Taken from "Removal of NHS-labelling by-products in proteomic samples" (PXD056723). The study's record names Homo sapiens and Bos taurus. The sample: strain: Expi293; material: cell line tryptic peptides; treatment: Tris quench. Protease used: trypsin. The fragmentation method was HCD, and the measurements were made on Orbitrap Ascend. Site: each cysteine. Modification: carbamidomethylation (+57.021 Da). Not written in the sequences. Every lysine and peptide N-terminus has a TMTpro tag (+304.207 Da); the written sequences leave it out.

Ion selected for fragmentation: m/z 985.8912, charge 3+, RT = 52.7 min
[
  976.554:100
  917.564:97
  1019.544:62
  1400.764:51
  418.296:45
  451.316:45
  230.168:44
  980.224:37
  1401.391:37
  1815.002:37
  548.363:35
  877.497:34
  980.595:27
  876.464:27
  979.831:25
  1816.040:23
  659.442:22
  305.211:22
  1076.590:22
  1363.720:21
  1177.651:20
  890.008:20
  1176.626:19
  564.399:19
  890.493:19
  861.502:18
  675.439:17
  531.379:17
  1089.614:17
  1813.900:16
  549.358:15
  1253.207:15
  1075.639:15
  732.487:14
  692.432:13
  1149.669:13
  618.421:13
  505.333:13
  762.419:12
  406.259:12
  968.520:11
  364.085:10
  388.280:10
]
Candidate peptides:
- LLQTTNNSPMNSKPQQIK selected as M+1 0.80
- LLQTTN(+0.98)NSPMNSKPQQIK 0.05
A deamidated peptide is hard to tell from a heavier isotope of the unmodified one.
Neutral mass: 2954.652 Da (M+1 peak)
Matched peaks for the first candidate:
| m/z | ion |
|---|---|
| 917.564 | y5 |
| 418.296 | b1 |
| 451.316 | y1 |
| 659.442 | b3 |
| 305.211 | intact tag |
| 890.008 | y10++ |
| 564.399 | y2 |
| 675.439 | y6++ |
| 531.379 | b2 |
| 1089.614 | b7 |